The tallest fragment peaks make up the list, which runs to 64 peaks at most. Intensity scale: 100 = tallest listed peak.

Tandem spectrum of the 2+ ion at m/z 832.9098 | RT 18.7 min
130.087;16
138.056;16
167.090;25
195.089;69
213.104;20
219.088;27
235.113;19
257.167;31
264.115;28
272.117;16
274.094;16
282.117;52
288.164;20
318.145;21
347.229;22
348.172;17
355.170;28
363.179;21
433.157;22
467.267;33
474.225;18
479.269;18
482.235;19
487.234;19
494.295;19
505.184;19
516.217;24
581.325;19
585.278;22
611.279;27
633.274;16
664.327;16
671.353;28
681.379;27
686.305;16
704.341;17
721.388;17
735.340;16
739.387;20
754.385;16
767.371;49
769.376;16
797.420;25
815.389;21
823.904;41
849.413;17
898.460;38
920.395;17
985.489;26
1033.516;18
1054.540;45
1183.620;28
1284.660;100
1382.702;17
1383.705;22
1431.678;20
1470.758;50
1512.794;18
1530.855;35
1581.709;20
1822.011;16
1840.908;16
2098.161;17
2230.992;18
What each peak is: y1-NH3 at 130.087, a2 at 167.090, b2 at 195.089, b3 at 282.117, y3 at 347.229, b4-H2O at 363.179, b5 at 482.235, y4 at 494.295, y5 at 581.325, b6 at 611.279, b8 at 767.371, prec-H2O 2+ at 823.904, y8 at 898.460, y10 at 1054.540, y13 at 1383.705, b14 at 1431.678, y14 at 1470.758
Proposed peptide: GHSVTEGVSETSFLSK (secure, 99%)
Chemical formula: C71H113N19O27; Bond coverage: 9 of 15; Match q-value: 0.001; Neutral mass: 1663.805 Da; Order taken from the database: G1-H2, V4-T5, G7-V8, S9-T11, S15-K16

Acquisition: The sample derives from Homo sapiens. The sample: run type: fraction series; strain: IHW09043; material: HLA-homozygous B lymphoblastoid cells; medium: RPMI with 15% fetal bovine serum and sodium pyruvate; extract: HLA-DQ-bound peptides (SPVL3 antibody affinity eluate); fraction: RP-HPLC fraction 20. No protease was added before measurement. Acquired on TripleTOF 5600.